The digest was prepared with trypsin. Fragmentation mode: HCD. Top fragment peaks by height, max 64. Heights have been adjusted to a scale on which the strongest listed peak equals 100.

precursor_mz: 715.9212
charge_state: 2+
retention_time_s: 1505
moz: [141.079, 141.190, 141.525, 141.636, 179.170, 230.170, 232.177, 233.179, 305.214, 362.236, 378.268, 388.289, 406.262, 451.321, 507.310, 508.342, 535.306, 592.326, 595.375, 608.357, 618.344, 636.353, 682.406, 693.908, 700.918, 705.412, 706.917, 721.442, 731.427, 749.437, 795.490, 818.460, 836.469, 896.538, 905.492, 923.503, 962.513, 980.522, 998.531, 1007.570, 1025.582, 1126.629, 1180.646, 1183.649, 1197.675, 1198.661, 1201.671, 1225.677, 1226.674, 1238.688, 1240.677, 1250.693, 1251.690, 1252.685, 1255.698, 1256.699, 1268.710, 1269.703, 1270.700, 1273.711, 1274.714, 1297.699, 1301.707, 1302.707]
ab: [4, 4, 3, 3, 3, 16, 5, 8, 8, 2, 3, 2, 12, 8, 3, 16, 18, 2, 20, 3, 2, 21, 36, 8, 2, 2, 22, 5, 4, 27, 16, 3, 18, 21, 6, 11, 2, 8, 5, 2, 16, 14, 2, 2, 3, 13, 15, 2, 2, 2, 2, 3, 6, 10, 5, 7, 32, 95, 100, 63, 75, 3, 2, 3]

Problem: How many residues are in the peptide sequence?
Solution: Residues: 8.

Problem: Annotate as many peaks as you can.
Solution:
- 451.321: y(1)
- 508.342: y(2)
- 595.375: y(3)
- 682.406: y(4)
- 795.490: y(5)
- 896.538: y(6)
- 1025.582: y(7)
- 406.262: b(1)
- 535.306: b(2)
- 636.353: b(3)
- 749.437: b(4)
- 836.469: b(5)
- 923.503: b(6)
- 980.522: b(7)
- 1007.570: y(7)-H2O
- 618.344: b(3)-H2O
- 731.427: b(4)-H2O
- 818.460: b(5)-H2O
- 905.492: b(6)-H2O
- 962.513: b(7)-H2O
- 378.268: a(1)
- 507.310: a(2)
- 608.357: a(3)
- 721.442: a(4)
- 706.917: prec-H2O 2+
- 305.214: cleaved tag

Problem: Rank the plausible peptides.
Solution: [+304.2071]-TETLSSGK[+304.2071], 99%

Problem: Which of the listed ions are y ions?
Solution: y1, y2, y3, y4, y5, y6 and y7.

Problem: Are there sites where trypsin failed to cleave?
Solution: Missed sites: 0.

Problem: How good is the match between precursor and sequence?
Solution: Taking 715.9210 as the calculated m/z, the error equals +0.3 ppm.